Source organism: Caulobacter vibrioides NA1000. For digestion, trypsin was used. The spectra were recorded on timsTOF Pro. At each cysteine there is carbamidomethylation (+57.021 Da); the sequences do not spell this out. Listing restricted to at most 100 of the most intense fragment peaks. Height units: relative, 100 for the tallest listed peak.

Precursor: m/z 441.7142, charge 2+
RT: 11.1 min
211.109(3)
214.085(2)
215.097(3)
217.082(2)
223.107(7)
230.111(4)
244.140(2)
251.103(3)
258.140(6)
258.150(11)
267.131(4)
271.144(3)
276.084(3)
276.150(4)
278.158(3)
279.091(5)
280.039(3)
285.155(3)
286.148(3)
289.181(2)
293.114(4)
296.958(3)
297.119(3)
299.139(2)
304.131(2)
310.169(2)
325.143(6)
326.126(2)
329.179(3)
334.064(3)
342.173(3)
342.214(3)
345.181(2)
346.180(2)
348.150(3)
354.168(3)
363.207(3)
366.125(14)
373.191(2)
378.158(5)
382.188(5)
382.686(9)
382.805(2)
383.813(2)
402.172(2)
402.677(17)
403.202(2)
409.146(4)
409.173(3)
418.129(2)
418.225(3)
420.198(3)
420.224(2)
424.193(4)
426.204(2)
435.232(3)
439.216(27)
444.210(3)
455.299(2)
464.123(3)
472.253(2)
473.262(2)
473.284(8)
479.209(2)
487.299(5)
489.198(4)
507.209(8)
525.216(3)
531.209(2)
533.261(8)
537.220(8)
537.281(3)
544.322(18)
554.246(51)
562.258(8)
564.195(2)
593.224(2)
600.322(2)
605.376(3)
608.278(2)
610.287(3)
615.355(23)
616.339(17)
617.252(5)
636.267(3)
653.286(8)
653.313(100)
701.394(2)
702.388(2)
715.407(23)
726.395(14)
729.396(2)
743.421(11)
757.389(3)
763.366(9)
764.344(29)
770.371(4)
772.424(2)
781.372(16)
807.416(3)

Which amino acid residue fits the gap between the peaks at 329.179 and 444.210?
Difference 115.031, in line with aspartate (D) (residue mass 115.027).

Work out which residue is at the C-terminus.
Lysine, written K.

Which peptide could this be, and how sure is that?
TQVDYEK
Match probability: 90%
Other candidates: n/a

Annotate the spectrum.
653.31	y5
554.25	y4
764.34	y6-NH3
439.22	y3
781.37	y6
258.15	y2-H2O
763.37	y6-H2O
537.22	y4-NH3
507.21	int VDYE
382.19	y6-H2O(2+)
293.11	int YE
230.11	b2
444.21	b4
329.18	b3
426.20	b4-H2O

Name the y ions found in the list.
y3, y4, y5 and y6.

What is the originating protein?
Histidine triad (HIT) hydrolase (CCNA_01215, A0A0H3C7E5), residues 71 to 77.